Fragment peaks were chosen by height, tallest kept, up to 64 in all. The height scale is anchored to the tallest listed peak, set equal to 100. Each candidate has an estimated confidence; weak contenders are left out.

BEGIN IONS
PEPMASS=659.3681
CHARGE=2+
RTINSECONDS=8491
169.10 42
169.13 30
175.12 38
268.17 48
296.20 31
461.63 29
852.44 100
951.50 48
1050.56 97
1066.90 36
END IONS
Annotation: y1 (175.12), y6 (852.44), y7 (951.50), y8 (1050.56), b2 (169.10), b3 (268.17), int(PVV) (296.20)
Possible peptides: {"APVVVSQLWYR": "99%"}
Modified residues: none
Molecular formula: C63H96N16O15
Calculated monoisotopic mass: 1316.7241 Da
Precursor mass error: -1.9 ppm
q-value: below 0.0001
Organism: Pseudomonas aeruginosa
Measured neutral mass: 1316.722 Da

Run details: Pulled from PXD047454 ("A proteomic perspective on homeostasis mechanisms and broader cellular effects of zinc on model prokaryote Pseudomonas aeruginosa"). The sample analysed here came from Pseudomonas aeruginosa PAO1. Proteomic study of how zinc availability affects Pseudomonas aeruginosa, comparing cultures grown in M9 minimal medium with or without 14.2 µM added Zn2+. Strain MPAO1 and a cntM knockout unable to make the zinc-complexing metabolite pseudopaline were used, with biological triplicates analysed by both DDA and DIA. Experimental condition: material: cells; medium: M9 minimal medium; time: 16 h (mid-log phase). Proteolysis was carried out with trypsin. MS used: Q Exactive.